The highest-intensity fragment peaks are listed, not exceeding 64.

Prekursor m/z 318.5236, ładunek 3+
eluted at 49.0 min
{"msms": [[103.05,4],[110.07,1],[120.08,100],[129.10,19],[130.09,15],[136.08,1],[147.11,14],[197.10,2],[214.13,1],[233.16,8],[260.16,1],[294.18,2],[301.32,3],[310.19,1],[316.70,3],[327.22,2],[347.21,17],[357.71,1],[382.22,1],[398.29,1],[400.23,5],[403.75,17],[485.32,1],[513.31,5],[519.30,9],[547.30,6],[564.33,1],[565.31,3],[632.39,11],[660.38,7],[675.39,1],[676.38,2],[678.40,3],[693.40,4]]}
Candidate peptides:
1. FLGRVSFK, 0.99
Molecular formula: C46H72N12O10; Share of listed intensity explained: 82%; Cleavages seen: 4 of 7; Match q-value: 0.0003; Organism: Mus musculus; Neutral mass: 952.549 Da; Order not fixed by the main ion series: G3-S6
Marked peaks:
- 120.08: immonium F
- 129.10: y1-H2O
- 403.75: y7++
- 347.21: y6++
- 130.09: y1-NH3
- 147.11: y1
- 632.39: a6
- 233.16: a2
- 660.38: b6
- 400.23: GRVS internal
- 693.40: y6
- 676.38: y6-NH3
- 327.22: LGR internal
- 294.18: y2
- 675.39: y6-H2O
- 214.13: GR internal

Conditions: Sample from Mus musculus. Sample details: strain: C57BL/10J; extract: SDS lysate, MED FASP LysC and trypsin digest. Proteolysis: trypsin. These are HCD spectra acquired on Q Exactive HF.